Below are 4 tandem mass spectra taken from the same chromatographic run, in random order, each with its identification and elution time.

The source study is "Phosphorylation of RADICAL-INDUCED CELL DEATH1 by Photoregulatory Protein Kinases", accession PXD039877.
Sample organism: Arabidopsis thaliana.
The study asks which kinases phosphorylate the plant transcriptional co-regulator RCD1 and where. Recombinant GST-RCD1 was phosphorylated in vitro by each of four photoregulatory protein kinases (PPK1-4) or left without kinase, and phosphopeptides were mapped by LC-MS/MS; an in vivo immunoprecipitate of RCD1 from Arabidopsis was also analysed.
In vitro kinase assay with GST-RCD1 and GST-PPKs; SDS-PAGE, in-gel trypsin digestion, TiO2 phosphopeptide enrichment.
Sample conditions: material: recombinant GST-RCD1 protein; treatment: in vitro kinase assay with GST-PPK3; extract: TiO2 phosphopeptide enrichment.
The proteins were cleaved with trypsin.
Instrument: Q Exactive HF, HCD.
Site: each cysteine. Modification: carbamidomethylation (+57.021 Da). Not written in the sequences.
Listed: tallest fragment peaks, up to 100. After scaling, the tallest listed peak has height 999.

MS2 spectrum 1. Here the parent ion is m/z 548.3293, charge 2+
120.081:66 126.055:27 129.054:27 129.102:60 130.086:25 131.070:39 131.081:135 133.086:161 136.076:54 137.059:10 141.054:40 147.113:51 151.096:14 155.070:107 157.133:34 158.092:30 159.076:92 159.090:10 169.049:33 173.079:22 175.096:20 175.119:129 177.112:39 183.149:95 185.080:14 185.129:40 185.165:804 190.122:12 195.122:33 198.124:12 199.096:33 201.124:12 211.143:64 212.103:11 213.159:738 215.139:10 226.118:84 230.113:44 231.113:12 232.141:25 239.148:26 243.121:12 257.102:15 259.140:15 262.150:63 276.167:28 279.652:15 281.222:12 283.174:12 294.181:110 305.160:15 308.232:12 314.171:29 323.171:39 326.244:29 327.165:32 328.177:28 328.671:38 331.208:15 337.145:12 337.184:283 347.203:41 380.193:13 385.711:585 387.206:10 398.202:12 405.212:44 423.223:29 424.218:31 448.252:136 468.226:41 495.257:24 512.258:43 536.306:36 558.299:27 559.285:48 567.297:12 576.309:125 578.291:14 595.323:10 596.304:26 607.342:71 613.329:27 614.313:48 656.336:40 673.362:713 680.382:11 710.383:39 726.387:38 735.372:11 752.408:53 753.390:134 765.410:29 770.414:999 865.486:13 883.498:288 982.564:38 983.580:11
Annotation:
- y1+, 175.119
- y2+, 276.167
- y3+, 347.203
- y4+, 448.252
- y5+, 576.309
- y6+, 673.362
- y6++, 337.184
- y7+, 770.414
- y7++, 385.711
- y8+, 883.498
- y9+, 982.564
- b2+, 213.159
- b3+, 326.244
- y1-NH3+, 158.092
- y2-NH3+, 259.140
- y5-H2O+, 558.299
- y5-NH3+, 559.285
- y5-H2O++, 279.652
- y6-NH3+, 656.336
- y6-H2O++, 328.177
- y6-NH3++, 328.671
- y7-H2O+, 752.408
- y7-NH3+, 753.390
- y8-H2O+, 865.486
- b3-H2O+, 308.232
- a2+, 185.165
- internal-LP-CO, 183.149
- internal-PQ-CO, 198.124
- internal-LP, 211.143
- internal-QT-H2O, 212.103
- internal-PQ, 226.118
- internal-QT, 230.113
- internal-PPQ, 323.171
- internal-PQT, 327.165
- internal-PQTA, 398.202
- internal-PPQT, 424.218
- internal-PPQTA, 495.257
- internal-PPQTAT, 596.304
Top candidate: IVLPPQTATR, 99%
RT: 9.1 min

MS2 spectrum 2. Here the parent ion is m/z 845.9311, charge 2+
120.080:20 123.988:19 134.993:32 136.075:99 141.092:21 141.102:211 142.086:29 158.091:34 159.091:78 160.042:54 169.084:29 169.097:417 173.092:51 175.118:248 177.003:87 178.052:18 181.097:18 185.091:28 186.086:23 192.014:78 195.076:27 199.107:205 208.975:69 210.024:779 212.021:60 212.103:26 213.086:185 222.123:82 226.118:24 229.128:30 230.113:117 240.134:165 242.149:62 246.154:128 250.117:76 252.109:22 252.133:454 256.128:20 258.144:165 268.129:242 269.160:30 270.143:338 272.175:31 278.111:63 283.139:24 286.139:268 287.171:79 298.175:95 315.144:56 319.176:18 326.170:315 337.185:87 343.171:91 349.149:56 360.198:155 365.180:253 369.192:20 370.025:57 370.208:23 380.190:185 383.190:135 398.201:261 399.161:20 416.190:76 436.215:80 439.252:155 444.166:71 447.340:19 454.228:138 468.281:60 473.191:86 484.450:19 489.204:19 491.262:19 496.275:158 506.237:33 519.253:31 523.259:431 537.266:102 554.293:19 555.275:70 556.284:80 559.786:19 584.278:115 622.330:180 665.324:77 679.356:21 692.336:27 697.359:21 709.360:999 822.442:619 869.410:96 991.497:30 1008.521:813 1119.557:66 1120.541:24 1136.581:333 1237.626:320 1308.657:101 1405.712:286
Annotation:
- y1+, 175.118
- y2+, 246.154
- y3+, 360.198
- y4+, 523.259
- y5+, 622.330
- y6+, 709.360
- y7+, 822.442
- y8+, 1008.521
- y9+, 1136.581
- y10+, 1237.626
- y11+, 1308.657
- y12+, 1405.712
- b1+, 142.086
- b2+, 199.107
- b3+, 286.139
- b4+, 383.190
- b5+, 454.228
- b6+, 555.275
- b8+, 869.410
- y1-NH3+, 158.091
- y2-NH3+, 229.128
- y3-NH3+, 343.171
- y4-NH3+, 506.237
- y6-NH3+, 692.336
- y8-NH3+, 991.497
- y9-NH3+, 1119.557
- y9-H2O++, 559.786
- b2-H2O+, 181.097
- b3-H2O+, 268.129
- b4-H2O+, 365.180
- b5-H2O+, 436.215
- b6-H2O+, 537.266
- b7-H2O+, 665.324
- a3+, 258.144
- internal-PA-CO, 141.102
- internal-PA, 169.097
- internal-AT, 173.092
- internal-SP, 185.091
- internal-NA, 186.086
- internal-TQ-H2O, 212.103
- internal-TQ, 230.113
- internal-YN-CO, 250.117
- internal-PAT-H2O, 252.133
- internal-SPA, 256.128
- internal-PAT, 270.143
- internal-YN, 278.111
- internal-QW, 315.144
- internal-YNA, 349.149
- internal-PATQ, 398.201
- internal-TQW, 416.190
- internal-PATQW, 584.278
- internal-PATQWI, 697.359
- imm(Y), 136.075
- imm(W), 159.091
Top candidate: (fo)-IGSPATQWISVYNAR, 90%
RT: 13.8 min

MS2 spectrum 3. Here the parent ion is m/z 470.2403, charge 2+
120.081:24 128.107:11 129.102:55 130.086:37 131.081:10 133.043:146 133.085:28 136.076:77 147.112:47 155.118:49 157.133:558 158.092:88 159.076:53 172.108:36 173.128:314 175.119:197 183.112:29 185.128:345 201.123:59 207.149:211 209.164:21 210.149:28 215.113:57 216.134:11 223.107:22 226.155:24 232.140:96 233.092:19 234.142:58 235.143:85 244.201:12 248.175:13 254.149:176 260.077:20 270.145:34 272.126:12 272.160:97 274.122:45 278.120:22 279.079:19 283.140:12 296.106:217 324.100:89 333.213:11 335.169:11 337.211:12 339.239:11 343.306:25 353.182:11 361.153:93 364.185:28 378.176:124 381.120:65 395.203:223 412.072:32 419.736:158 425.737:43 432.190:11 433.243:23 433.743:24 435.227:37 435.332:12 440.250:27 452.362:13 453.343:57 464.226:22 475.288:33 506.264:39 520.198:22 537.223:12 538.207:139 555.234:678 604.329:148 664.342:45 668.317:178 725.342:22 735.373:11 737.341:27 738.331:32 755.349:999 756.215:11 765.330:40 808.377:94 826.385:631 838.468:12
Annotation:
- y1+, 175.119
- y2+, 232.140
- y3+, 395.203
- y4+, 555.234
- y4++, 278.120
- y5+, 668.317
- y6+, 755.349
- y6++, 378.176
- y7+, 826.385
- b2+, 185.128
- b3+, 272.160
- y1-NH3+, 158.092
- y2-NH3+, 215.113
- y4-H2O+, 537.223
- y4-NH3+, 538.207
- y6-H2O+, 737.341
- y7-H2O+, 808.377
- b3-H2O+, 254.149
- a2+, 157.133
- internal-AS-CO, 131.081
- internal-AS, 159.076
- internal-SI-CO, 173.128
- internal-SI-H2O, 183.112
- internal-SI, 201.123
- internal-IC, 274.122
- internal-CY-CO, 296.106
- internal-CY, 324.100
- internal-SIC, 361.153
- internal-CYG, 381.120
- internal-ASIC, 432.190
- imm(C(cam)), 133.043
- imm(Y), 136.076
Top candidate: IASICYGR, 99%
RT: 8.7 min

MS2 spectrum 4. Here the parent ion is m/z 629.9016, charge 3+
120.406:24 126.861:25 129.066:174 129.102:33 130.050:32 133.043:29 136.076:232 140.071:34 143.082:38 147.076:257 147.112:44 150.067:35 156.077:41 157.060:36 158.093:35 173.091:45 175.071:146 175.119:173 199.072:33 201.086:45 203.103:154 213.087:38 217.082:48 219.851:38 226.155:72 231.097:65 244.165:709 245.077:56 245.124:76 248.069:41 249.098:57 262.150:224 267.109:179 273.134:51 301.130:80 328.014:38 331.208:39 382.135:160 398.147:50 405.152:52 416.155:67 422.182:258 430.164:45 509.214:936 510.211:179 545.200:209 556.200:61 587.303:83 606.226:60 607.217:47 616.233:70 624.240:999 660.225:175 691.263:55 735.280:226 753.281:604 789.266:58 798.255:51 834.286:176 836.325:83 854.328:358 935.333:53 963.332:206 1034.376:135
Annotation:
- y1+, 175.119
- y2+, 262.150
- y3+, 422.182
- y4+, 509.214
- y5+, 624.240
- y6+, 753.281
- y7+, 854.328
- y12++, 735.280
- b2+, 175.071
- b5+, 556.200
- b7+, 834.286
- b8+, 963.332
- b9+, 1034.376
- y1-NH3+, 158.093
- y2-NH3+, 245.124
- y3-NH3+, 405.152
- y5-H2O+, 606.226
- y5-NH3+, 607.217
- y7-H2O+, 836.325
- b2-H2O+, 157.060
- a2+, 147.076
- a8+, 935.333
- internal-AT, 173.091
- internal-EA, 201.086
- internal-TE-CO, 203.103
- internal-TE-H2O, 213.087
- internal-N(deam)E-CO, 217.082
- internal-TE, 231.097
- internal-N(deam)E, 245.077
- internal-SC, 248.069
- internal-EH-H2O, 249.098
- internal-EH, 267.109
- internal-HY-CO, 273.134
- internal-HY, 301.130
- internal-N(deam)EH, 382.135
- internal-HYD, 416.155
- internal-N(deam)EHY, 545.200
- imm(C(cam)), 133.043
- imm(Y), 136.076
Top candidate: SSN(deam)EHYDEATEDSCSR, 95%
RT: 6.7 min